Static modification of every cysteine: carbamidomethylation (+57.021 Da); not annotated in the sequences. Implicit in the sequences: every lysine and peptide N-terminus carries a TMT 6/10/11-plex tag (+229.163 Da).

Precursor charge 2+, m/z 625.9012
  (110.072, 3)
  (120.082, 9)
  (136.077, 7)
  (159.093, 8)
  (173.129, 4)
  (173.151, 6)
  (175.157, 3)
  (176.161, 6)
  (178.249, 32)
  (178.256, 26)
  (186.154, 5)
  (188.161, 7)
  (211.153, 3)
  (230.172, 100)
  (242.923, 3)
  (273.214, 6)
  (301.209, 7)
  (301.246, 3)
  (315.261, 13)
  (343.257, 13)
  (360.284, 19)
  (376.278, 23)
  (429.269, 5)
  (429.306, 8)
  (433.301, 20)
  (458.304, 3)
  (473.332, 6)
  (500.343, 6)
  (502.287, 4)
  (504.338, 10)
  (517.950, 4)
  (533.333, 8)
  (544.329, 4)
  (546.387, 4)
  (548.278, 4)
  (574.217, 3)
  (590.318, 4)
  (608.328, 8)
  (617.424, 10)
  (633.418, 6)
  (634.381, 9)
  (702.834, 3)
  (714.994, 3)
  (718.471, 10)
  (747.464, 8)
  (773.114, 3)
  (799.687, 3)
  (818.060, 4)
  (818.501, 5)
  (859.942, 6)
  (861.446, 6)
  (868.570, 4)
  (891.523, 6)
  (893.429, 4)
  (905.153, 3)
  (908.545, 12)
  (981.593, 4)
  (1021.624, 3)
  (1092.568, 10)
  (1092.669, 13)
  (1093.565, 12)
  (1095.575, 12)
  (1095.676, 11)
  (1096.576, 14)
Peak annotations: y(1) = 376.278, y(2) = 433.301, y(3) = 504.338, y(4) = 617.424, y(5) = 718.471, y(6) = 908.545, b(1) = 343.257, b(2) = 533.333, b(3) = 634.381, b(4) = 747.464, b(5) = 818.501, y(6)-NH3 = 891.523, a(1) = 315.261, imm(W) = 159.093, whole tag = 230.172
Proposed peptides:
#1 LW[Trp->Kynurenin]TLAGK 0.90
Modifications: oxidation to kynurenine on W2; Formula: C53[13C]8H101N11[15N]2O14; Calculated mass: 1249.7800 Da; Matched intensity: 43%; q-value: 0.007; Source protein: Acyltransferase 3 domain-containing protein (Dhaf_1656, B8FPH7); Organism: Desulfitobacterium hafniense; Precursor neutral mass: 1249.788 Da; Order not fixed by the main ion series: none

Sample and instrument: The sample was sourced from Desulfitobacterium hafniense DCB-2. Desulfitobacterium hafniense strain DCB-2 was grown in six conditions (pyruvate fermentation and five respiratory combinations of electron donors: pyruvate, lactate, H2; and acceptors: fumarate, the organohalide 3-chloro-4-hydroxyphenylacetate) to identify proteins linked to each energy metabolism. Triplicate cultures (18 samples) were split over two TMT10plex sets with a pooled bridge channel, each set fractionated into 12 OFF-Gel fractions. Experimental condition: strain: DCB-2; material: cells; extract: OFF-Gel peptide fraction; fraction: 12. The digestion used trypsin. These are HCD spectra acquired on Orbitrap Fusion Lumos.